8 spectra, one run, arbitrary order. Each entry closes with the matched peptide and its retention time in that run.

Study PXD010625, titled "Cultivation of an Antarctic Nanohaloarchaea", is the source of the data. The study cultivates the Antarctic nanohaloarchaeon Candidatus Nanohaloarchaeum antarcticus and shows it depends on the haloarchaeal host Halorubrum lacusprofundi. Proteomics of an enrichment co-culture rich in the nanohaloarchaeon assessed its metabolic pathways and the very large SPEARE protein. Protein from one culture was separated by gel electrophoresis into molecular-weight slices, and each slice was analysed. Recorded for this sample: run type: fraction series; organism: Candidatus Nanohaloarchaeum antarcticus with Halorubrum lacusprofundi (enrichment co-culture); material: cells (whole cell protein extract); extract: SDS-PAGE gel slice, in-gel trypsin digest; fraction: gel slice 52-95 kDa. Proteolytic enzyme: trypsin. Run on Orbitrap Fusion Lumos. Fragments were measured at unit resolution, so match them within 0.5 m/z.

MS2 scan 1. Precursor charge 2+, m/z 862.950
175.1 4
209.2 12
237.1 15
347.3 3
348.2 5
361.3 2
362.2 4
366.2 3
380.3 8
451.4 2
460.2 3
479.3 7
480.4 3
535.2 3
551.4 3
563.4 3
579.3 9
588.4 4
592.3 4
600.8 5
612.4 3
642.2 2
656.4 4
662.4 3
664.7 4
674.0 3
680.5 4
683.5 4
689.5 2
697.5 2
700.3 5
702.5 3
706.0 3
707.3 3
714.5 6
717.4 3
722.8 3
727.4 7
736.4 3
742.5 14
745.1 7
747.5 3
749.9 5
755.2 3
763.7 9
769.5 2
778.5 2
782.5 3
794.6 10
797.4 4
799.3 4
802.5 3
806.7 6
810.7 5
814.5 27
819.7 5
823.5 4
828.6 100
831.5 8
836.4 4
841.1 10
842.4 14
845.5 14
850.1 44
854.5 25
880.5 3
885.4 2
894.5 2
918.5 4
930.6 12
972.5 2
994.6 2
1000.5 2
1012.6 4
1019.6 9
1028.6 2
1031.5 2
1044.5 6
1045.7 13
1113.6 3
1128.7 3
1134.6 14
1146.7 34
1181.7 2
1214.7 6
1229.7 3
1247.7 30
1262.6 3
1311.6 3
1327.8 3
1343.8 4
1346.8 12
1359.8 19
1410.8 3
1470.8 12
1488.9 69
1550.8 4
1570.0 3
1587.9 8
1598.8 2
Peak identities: 1488.9 [y13], 1146.7 [y10], 1247.7 [b11-H2O], 814.5 [y7-NH3], 1359.8 [y12], 237.1 [b2], 1045.7 [y9], 1470.8 [y13-H2O], 209.2 [a2], 930.6 [y8], 794.6 [y14^2], 579.3 [b5], 831.5 [y7], 1587.9 [y14], 348.2 [b3-H2O], 588.4 [y5], 1550.8 [b14], 175.1 [y1], 366.2 [b3], 551.4 [a5], 1128.7 [y10-H2O], 717.4 [y6], 347.3 [y3], 460.2 [y4], 662.4 [b6-H2O], 894.5 [b8], 1028.6 [y9-NH3]
ID: HVENVTDVNEKITAR
Confidence in the match: 0.99
Retention time: 24.5 min

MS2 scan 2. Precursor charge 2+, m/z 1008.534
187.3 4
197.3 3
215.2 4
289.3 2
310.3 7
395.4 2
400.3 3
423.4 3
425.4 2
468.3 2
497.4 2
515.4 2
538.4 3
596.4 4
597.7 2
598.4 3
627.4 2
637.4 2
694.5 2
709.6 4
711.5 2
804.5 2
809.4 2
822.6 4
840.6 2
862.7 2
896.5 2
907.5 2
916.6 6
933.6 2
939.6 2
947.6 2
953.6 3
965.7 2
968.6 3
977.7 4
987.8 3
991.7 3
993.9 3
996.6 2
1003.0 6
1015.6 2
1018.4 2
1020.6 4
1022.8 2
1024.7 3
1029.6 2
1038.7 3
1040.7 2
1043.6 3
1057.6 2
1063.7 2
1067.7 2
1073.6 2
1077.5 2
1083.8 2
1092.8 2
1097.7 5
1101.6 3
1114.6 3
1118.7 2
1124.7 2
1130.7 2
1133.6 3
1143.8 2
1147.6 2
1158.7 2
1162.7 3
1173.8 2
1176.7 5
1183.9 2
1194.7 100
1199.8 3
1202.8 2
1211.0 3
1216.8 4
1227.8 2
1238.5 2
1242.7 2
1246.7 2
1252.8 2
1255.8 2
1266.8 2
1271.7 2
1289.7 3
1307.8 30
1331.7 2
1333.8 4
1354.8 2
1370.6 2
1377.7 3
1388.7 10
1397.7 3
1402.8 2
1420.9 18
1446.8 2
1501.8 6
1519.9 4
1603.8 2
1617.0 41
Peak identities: 1194.7 [y12], 1617.0 [y16], 1307.8 [y13], 1420.9 [y14], 1097.7 [y11], 1519.9 [y15], 215.2 [b2], 596.4 [b6], 187.3 [a2], 709.6 [b7], 400.3 [b4], 953.6 [y9], 197.3 [b2-H2O], 1289.7 [y13-H2O], 1040.7 [y10], 1063.7 [b11], 1402.8 [y14-H2O], 637.4 [y5], 497.4 [b5], 694.5 [y6]
ID: DVGQPVIIPGSMGAGSYVLR
Confidence in the match: 0.99
Retention time: 37.3 min

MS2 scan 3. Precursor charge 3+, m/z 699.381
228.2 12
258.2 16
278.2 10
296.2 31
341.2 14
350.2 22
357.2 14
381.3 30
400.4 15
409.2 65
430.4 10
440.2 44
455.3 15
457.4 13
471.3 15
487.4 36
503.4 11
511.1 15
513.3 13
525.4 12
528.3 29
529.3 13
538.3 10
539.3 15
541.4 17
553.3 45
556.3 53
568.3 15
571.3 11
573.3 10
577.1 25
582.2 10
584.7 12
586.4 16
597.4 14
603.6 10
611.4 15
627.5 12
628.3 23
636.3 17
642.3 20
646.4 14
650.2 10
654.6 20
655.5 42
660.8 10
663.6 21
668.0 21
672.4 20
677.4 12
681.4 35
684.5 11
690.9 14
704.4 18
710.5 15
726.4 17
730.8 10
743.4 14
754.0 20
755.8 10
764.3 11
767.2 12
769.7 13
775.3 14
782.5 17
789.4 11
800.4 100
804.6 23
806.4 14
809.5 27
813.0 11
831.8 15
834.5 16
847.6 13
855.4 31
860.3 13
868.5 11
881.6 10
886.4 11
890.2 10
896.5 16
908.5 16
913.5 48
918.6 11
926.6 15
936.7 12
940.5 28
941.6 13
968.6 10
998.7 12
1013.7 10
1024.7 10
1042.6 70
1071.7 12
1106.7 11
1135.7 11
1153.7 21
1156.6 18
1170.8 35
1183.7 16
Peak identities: 800.4 [y8], 1042.6 [y10], 409.2 [b4], 556.3 [b5], 913.5 [y9], 655.5 [b6], 487.4 [y5], 1170.8 [y11], 296.2 [b3], 809.5 [b8-H2O], 726.4 [b7], 908.5 [b9-H2O], 1183.7 [b11], 926.6 [b9], 539.3 [b5-NH3], 538.3 [b5-H2O], 430.4 [y4]
ID: (pyro)-QSPLFVATVQEITPDGAVIK
Confidence in the match: 0.99
Retention time: 43.9 min

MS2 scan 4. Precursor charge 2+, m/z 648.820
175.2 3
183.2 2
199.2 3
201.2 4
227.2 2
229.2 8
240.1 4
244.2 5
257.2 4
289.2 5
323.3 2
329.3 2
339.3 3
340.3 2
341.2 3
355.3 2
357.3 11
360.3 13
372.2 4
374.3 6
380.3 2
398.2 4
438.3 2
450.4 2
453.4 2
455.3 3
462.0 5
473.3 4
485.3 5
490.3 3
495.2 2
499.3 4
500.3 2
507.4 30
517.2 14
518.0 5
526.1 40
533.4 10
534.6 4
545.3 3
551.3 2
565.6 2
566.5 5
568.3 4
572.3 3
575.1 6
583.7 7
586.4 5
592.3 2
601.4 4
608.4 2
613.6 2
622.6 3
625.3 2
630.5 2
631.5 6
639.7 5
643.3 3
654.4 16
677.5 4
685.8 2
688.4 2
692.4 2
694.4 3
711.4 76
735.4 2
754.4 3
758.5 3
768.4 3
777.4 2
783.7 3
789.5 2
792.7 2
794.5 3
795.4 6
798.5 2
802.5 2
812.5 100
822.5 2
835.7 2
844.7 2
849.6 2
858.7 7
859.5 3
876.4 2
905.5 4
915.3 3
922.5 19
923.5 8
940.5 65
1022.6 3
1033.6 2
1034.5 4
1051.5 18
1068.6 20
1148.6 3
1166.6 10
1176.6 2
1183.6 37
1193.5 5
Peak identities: 812.5 [y7], 711.4 [y6], 940.5 [y8], 526.1 [y9-H2O^2], 1183.6 [y10], 507.4 [y4], 1068.6 [y9], 922.5 [y8-H2O], 1051.5 [y9-NH3], 654.4 [y5], 360.3 [y3], 357.3 [b3], 1166.6 [y10-NH3], 229.2 [b2], 795.4 [y7-NH3], 586.4 [b5], 485.3 [b4], 289.2 [y2], 201.2 [a2], 568.3 [b5-H2O], 175.2 [y1], 794.5 [y7-H2O], 490.3 [y4-NH3], 694.4 [y6-NH3], 643.3 [b6], 339.3 [b3-H2O], 625.3 [b6-H2O], 329.3 [a3]
ID: IDQQTGFFANR
Confidence in the match: 0.99
Retention time: 29.6 min

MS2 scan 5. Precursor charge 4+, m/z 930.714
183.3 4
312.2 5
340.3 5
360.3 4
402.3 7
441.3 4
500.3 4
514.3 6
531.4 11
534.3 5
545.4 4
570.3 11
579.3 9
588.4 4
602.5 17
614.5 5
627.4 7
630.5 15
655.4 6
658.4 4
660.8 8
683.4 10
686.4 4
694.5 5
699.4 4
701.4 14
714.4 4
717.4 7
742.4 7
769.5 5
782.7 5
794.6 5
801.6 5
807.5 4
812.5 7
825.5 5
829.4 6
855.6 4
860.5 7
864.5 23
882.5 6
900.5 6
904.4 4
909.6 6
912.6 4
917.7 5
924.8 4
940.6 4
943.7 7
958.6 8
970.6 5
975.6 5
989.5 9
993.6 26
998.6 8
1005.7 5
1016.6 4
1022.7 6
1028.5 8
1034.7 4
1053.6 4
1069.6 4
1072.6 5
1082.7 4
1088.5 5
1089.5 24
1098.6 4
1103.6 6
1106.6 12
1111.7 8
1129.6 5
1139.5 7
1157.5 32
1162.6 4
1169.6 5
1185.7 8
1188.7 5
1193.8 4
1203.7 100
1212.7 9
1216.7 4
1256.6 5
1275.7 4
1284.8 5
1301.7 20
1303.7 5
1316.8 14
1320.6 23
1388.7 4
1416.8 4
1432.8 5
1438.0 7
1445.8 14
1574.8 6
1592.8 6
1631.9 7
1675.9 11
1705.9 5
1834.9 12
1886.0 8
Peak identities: 1203.7 [y10], 1157.5 [y20-H2O^2], 993.6 [y8], 1089.5 [b10], 864.5 [y7], 1301.7 [b12], 602.5 [y10^2], 630.5 [y5], 701.4 [y6], 1445.8 [b14 or y12], 1316.8 [y11], 1834.9 [b17], 1106.6 [y9], 1675.9 [y14], 531.4 [y4], 683.4 [y6-H2O], 1886.0 [y16], 958.6 [b9], 1185.7 [y10-H2O or b11-NH3], 812.5 [b8-H2O], 402.3 [y3], 943.7 [y16^2], 1574.8 [y13], 1592.8 [b15], 1705.9 [b16], 975.6 [y8-H2O], 1388.7 [b13]
ID: GLDDDDAKQMIVSGFIEPITEELPIEYAVELNR
Confidence in the match: 0.99
Retention time: 45.0 min

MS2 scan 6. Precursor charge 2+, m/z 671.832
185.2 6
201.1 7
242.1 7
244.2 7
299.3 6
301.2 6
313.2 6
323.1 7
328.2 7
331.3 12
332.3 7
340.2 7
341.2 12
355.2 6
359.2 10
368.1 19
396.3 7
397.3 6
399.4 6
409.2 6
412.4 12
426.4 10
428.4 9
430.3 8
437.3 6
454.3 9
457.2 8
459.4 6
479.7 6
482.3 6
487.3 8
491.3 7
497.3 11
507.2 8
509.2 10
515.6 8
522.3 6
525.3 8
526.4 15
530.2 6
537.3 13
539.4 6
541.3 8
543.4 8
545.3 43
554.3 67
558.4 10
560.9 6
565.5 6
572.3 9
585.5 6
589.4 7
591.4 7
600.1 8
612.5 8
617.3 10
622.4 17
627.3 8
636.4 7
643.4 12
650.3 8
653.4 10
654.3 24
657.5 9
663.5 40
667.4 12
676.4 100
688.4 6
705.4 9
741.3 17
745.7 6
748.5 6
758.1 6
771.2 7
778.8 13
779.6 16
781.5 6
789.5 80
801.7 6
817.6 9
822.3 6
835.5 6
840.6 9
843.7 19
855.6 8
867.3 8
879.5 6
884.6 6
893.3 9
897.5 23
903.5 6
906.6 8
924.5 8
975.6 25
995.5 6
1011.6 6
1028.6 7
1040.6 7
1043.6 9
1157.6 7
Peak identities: 676.4 [y6], 789.5 [y7], 554.3 [b5], 545.3 [y5], 975.6 [y8], 368.1 [b4], 526.4 [a5], 537.3 [b5-NH3], 341.2 [y3-H2O], 667.4 [b6], 359.2 [y3], 650.3 [b6-NH3], 340.2 [a4], 781.5 [b7-NH3]
ID: (pyro)-QAANWIMGELAR
Confidence in the match: 0.99
Retention time: 42.5 min

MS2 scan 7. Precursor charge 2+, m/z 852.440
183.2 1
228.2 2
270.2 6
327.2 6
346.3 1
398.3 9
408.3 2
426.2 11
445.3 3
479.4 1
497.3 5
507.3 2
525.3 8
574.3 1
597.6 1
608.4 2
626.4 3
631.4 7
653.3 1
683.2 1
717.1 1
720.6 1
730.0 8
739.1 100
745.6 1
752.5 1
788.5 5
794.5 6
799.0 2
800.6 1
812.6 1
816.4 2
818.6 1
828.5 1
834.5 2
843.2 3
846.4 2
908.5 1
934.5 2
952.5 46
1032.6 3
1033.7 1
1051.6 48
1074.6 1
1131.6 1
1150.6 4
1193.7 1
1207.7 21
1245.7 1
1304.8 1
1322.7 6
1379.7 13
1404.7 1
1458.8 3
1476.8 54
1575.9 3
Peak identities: 739.1 [y15^2], 1476.8 [y15], 1051.6 [y10], 952.5 [y9], 1207.7 [y12], 1379.7 [y14], 426.2 [y8^2], 730.0 [y15-H2O^2], 631.4 [y6], 794.5 [y7], 1322.7 [y13], 497.3 [b5], 788.5 [y16^2], 1150.6 [y11], 1575.9 [y16], 1458.8 [y15-H2O], 445.3 [y4], 834.5 [y8-NH3], 934.5 [y9-H2O], 228.2 [b2], 346.3 [y3], 752.5 [b8], 479.4 [b5-H2O]
ID: KVPGDGVVTGYGEVNGR
Confidence in the match: 0.99
Retention time: 26.6 min

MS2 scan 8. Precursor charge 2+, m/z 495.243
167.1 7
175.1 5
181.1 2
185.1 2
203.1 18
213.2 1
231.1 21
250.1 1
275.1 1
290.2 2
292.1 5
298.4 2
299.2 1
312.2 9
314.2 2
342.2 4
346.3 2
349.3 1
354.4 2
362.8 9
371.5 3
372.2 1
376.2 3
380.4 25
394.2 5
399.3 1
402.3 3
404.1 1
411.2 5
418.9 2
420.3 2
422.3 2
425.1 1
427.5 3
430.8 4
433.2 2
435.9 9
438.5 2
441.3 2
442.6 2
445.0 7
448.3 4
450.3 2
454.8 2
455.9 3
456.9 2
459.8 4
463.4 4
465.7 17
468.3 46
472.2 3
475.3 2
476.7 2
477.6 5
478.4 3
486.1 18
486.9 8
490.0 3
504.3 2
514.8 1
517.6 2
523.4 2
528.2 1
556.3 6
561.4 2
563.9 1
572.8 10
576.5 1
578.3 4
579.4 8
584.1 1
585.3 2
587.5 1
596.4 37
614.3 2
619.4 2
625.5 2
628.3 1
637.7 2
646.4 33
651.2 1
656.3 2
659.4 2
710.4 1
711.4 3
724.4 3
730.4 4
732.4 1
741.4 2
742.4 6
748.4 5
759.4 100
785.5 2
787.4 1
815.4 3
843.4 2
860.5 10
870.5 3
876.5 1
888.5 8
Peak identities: 759.4 [y6], 468.3 [y4], 596.4 [y5], 380.4 [y6^2], 231.1 [b2], 203.1 [a2], 486.1 [prec-H2O^2], 435.9 [y7-H2O^2], 312.2 [y2], 888.5 [y7], 742.4 [y6-NH3], 411.2 [y3], 175.1 [y1], 578.3 [y5-H2O], 870.5 [y7-H2O], 815.4 [b7], 376.2 [b3-H2O], 450.3 [y4-H2O], 741.4 [y6-H2O]
ID: TEYQGVHR
Confidence in the match: 0.99
Retention time: 19.8 min